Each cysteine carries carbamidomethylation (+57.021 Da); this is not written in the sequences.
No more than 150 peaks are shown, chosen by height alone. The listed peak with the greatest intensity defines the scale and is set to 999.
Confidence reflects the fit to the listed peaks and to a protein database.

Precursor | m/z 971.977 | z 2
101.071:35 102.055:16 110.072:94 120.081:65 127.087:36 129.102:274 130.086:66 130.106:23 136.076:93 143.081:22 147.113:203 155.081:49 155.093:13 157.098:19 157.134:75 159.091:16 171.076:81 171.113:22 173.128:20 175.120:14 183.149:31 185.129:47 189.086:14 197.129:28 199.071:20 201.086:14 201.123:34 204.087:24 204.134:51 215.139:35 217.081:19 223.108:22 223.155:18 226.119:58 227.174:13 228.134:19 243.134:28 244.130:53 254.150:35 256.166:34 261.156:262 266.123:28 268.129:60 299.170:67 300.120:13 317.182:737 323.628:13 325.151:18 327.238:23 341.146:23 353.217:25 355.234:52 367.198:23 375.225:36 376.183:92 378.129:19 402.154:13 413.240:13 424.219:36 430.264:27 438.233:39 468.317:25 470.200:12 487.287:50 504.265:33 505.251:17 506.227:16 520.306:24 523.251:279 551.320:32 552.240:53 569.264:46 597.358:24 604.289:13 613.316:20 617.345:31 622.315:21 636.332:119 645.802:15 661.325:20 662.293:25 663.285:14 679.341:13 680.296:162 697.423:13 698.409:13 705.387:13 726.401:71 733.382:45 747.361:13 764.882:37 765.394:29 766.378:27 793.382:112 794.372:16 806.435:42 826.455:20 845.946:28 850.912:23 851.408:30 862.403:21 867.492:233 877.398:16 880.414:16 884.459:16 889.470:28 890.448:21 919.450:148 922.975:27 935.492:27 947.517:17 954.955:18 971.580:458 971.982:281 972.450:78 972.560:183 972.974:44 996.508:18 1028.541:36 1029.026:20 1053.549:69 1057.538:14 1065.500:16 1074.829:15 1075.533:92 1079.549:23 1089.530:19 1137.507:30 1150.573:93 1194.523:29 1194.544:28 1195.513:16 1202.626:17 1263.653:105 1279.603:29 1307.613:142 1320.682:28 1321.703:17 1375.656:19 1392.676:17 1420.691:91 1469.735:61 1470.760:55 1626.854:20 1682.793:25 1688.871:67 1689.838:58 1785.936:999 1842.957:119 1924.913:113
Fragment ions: 147.113 y(1), 261.156 y(2), 376.183 y(3), 523.251 y(4), 636.332 y(5), 806.435 y(7), 935.492 y(8), 1150.573 y(10), 1263.653 y(11), 764.882 y(13)^2, 850.912 y(15)^2, 243.134 b(2), 552.240 b(5), 680.296 b(6), 793.382 b(7), 880.414 b(8), 1137.507 b(10), 569.264 b(10)^2, 1194.544 b(11), 1307.613 b(12), 1420.691 b(13), 1682.793 b(15), 129.102 y(1)-H2O, 130.086 y(1)-NH3, 244.130 y(2)-NH3, 506.227 y(4)-NH3, 662.293 b(6)-H2O, 862.403 b(8)-H2O, 645.802 b(12)-NH3^2, 215.139 a(2), 971.982 parent^2, 413.240 internal EGLI, 101.071 imm Q, 102.055 imm E, 110.072 imm H, 120.081 imm F, 130.106 y(1)-H2O iso1, 851.408 y(15)^2 iso1
Candidate: LEGDHQLSQEGLIFDNK (prob. 99%)
Elemental formula: C84H131N23O30; Calculated mass: 1941.9432 Da; Intensity explained: 34%; Backbone bonds with an ion: 14 of 16; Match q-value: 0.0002; Source protein: Actinin alpha 3a (actn3a, Q7SYD3); Protein positions: 697-713; Organism: Danio rerio; Precursor neutral mass: 1941.939 Da; Order taken from the database: L1-E2, G3-D4

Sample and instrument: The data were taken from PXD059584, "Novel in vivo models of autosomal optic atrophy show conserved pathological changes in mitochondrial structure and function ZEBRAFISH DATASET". The sample comes from Danio rerio. The sample: material: larval heads. Digestion enzyme: trypsin. The peptides were measured on Q Exactive. Note that fragments of known charge are reported as if singly charged.